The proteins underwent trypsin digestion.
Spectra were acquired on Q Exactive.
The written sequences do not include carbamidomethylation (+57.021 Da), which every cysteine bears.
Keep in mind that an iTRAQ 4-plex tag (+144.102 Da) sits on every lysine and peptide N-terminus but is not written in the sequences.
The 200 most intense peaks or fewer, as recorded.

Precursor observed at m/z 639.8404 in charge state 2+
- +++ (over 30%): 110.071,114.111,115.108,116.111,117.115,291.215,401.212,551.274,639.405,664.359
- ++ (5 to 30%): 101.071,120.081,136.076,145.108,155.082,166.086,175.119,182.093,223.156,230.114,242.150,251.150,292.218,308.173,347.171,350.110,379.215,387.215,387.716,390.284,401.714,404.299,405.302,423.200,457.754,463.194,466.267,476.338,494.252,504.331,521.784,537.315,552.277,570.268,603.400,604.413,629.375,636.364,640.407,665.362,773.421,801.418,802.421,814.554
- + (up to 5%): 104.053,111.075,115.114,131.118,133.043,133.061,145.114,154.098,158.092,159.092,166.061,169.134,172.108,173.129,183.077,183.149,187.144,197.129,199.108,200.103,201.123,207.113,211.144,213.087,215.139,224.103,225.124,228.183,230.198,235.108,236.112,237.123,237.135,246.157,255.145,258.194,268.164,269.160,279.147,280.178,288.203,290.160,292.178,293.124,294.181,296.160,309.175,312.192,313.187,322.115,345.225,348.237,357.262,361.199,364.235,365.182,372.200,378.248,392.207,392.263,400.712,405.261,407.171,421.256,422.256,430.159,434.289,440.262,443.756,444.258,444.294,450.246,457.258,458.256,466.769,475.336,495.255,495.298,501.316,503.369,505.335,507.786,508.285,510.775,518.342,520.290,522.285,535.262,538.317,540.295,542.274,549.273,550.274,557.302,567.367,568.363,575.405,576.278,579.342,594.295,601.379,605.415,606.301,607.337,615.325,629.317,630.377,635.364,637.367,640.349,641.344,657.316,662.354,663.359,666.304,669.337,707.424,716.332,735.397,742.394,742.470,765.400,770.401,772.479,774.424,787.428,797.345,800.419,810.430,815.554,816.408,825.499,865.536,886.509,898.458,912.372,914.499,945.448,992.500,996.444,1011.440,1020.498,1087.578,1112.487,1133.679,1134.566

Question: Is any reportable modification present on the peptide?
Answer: No, nothing to report.

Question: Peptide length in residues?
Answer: Number of residues: 9.

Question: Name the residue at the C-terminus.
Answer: Phenylalanine, written F.

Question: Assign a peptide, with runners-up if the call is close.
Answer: YWGIHLQAF (firm, 99%)

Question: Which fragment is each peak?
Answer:
* 166.086 = y1+
* 237.123 = y2+
* 365.182 = y3+
* 615.325 = y5+
* 308.173 = b1+
* 494.252 = b2+
* 551.274 = b3+
* 664.359 = b4+
* 801.418 = b5+
* 401.212 = b5++
* 914.499 = b6+
* 457.754 = b6++
* 521.784 = b7++
* 557.302 = b8++
* 347.171 = y3-H2O+
* 392.207 = b5-H2O++
* 280.178 = a1+
* 636.364 = a4+
* 773.421 = a5+
* 886.509 = a6+
* 172.108 = int QA-CO
* 200.103 = int QA
* 223.156 = int IH-CO
* 242.150 = int LQ
* 251.150 = int IH
* 313.187 = int LQA
* 364.235 = int IHL
* 421.256 = int GIHL
* 450.246 = int HLQA
* 101.071 = immonium Q
* 110.071 = immonium H
* 120.081 = immonium F
* 136.076 = immonium Y
* 159.092 = immonium W
* 145.108 = tag ion
* 114.111 = reporter ion
* 115.108 = reporter ion
* 115.114 = reporter ion
* 116.111 = reporter ion
* 117.115 = reporter ion
* 111.075 = immonium H 13C
* 309.175 = b1+ 13C
* 401.714 = b5++ 13C
* 458.256 = b6++ 13C
* 495.255 = b2+ 13C
* 522.285 = b7++ 13C
* 552.277 = b3+ 13C
* 637.367 = a4+ 13C
* 665.362 = b4+ 13C
* 774.424 = a5+ 13C
* 802.421 = b5+ 13C